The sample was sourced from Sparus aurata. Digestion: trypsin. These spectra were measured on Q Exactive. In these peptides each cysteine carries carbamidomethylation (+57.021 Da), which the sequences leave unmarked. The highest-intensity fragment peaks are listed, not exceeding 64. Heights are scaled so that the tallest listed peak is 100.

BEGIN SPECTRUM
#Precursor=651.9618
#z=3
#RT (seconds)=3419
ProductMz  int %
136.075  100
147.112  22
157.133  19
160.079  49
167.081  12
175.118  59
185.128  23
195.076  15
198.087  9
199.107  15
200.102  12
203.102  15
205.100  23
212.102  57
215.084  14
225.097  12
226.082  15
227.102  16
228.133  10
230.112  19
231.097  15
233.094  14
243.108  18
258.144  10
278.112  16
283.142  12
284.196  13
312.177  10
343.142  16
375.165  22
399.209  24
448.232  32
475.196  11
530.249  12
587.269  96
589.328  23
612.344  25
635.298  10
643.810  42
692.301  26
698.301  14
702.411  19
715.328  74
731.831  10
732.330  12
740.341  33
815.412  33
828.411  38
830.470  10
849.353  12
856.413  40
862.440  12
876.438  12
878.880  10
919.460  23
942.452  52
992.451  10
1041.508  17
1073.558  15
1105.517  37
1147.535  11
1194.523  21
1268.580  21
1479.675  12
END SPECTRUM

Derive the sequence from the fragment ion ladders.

The precursor has m/z 651.9618 and charge 3+, which gives a neutral mass of 1952.864 Da.

y-ion ladder, read starting at the C-terminus, from H2O plus a proton (19.018):
y1 175.118: +156.100 = R
y2 312.177: +137.059 = H
y3 399.209: +87.032 = S
y4 530.249: +131.040 = M
y5 587.269: +57.020 = G
y6 715.328: +128.059 = Q
y7 828.411: +113.083 = L/I
y8 942.452: +114.041 = N
y9 1105.517: +163.065 = Y
y10 1268.580: +163.063 = Y
y12 1479.675: +211.095 = a gap consistent with N + P
The whole peptide (MH+) lies 474.20 above the last y ion, matching an unread stretch

b series, reading in from the N-terminus, initial value a proton (1.007):
b2 233.094: +232.087 = a gap consistent with M + T
b4 475.196: +242.102 = a gap consistent with N + Q
b ion 849.353: +374.157 = an unread stretch

What the steps support is [gap 232.087][gap 242.102][gap 211.095]YYNLQGMSHR; they leave the rest open. I and L are not distinguished.

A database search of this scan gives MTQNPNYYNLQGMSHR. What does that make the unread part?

232.087: MT, 232.088 by calculation
242.102: QN, 242.102 by calculation
211.095: PN, 211.096 by calculation
Total: 1952.862 Da calculated, 1952.864 Da from the precursor.

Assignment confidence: firm
Fragment assignments:
m/z 136.075: imm Y
m/z 587.269: y(5)
m/z 715.328: y(6)
m/z 175.118: y(1)
m/z 212.102: int. NP
m/z 942.452: y(8)
m/z 828.411: y(7)
m/z 1105.517: y(9)
m/z 740.341: y(12)(2+)
m/z 399.209: y(3)
m/z 205.100: a(2)
m/z 375.165: int. PNY
m/z 1268.580: y(10)
m/z 230.112: int. TQ
m/z 243.108: int. QN
m/z 343.142: b(3)-18
m/z 278.112: int. NY
m/z 698.301: y(6)-17
m/z 233.094: b(2)
m/z 215.084: b(2)-18
m/z 530.249: y(4)
m/z 225.097: int. SH
m/z 849.353: b(7)
m/z 1479.675: y(12)
m/z 732.330: y(12)-17(2+) iso1
m/z 475.196: b(4)
m/z 731.831: y(12)-17(2+)
m/z 312.177: y(2)
m/z 228.133: int. NL